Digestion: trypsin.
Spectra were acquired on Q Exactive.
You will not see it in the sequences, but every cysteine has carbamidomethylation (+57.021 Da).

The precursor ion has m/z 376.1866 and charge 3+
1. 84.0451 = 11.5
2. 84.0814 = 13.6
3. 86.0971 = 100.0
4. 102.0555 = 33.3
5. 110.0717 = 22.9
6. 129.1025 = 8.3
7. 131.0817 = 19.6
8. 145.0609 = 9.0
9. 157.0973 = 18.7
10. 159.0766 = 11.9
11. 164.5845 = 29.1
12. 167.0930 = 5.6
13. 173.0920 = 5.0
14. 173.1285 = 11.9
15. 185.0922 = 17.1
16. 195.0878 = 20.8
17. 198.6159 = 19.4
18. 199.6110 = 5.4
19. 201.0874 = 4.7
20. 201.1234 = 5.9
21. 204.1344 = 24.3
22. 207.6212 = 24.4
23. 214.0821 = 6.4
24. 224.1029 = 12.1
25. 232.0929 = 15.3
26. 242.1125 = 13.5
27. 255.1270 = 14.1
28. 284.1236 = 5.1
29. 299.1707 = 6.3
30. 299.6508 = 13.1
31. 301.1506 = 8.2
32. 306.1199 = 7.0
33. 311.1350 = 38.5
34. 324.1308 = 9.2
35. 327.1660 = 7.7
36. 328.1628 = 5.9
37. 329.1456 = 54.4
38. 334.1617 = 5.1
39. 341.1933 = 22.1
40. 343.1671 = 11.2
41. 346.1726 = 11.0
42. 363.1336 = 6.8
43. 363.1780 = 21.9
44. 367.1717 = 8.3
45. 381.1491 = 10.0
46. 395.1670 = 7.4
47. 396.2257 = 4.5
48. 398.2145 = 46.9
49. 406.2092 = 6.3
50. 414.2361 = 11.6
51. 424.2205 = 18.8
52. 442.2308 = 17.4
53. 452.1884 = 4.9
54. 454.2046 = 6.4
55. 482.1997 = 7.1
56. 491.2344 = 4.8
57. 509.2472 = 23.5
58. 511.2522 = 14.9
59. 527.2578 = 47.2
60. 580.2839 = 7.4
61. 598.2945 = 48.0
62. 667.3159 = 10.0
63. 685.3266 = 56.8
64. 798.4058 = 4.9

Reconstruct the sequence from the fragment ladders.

Neutral precursor mass: 1125.538 Da, from m/z 376.1866 at charge 3+.

The y-ion series, read from the C-terminus, with a start of 19.018 (water plus a proton):
y2 204.1344: +185.1166 = possibly G + K (order not shown)
y3 341.1933: +137.0589 = H
y4 398.2145: +57.0212 = G
y5 527.2578: +129.0433 = E
y6 598.2945: +71.0367 = A
y7 685.3266: +87.0321 = S
y8 798.4058: +113.0792 = L/I
Going from the last y ion to the whole peptide (MH+): 328.14 = an unresolved gap

Here is the b series, read from the N-terminus and starting from a proton (1.007):
b2 185.0922: +184.0849 = possibly P + S (order not shown)
b3 242.1125: +57.0203 = G
b4 329.1456: +87.0331 = S
b5 442.2308: +113.0852 = L/I

Together the steps give [184.0849 Da]GSLSAEGH[185.1166 Da], with each open stretch written as its mass. I and L are not distinguished.

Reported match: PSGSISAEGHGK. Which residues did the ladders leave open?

PS weighs 184.085, for the gap of 184.0849.
GK weighs 185.116, for the gap of 185.1166.
Whole peptide: calculated 1125.541 Da, measured 1125.538.

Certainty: 99%
Peak identities:
86.10: imm L/I
685.33: y7
329.15: b4
598.29: y6
527.26: y5
398.21: y4
311.14: b4-H2O
102.06: imm E
204.13: y2
509.25: y5-H2O
110.07: imm H
341.19: y3
195.09: internal GH
131.08: internal SA-CO
424.22: b5-H2O
157.10: a2
442.23: b5
185.09: b2
232.09: internal SGS
511.25: b6-H2O
255.13: y5-H2O 2+
84.08: imm K-NH3
242.11: b3
299.65: y6 2+
224.10: b3-H2O
173.13: internal SI-CO
159.08: internal SA
414.24: a5
84.05: imm E-H2O
343.17: y7 2+
381.15: internal EGHG
667.32: y7-H2O
324.13: internal EGH
145.06: internal SG
129.10: y1-H2O
301.15: a4
395.17: internal AEGH
580.28: y6-H2O
306.12: internal EGH-H2O
214.08: internal SGS-H2O
201.12: internal SI
167.09: internal GH-CO
199.61: y4 2+
334.16: y7-H2O 2+
173.09: internal AE-CO
798.41: y8
201.09: internal AE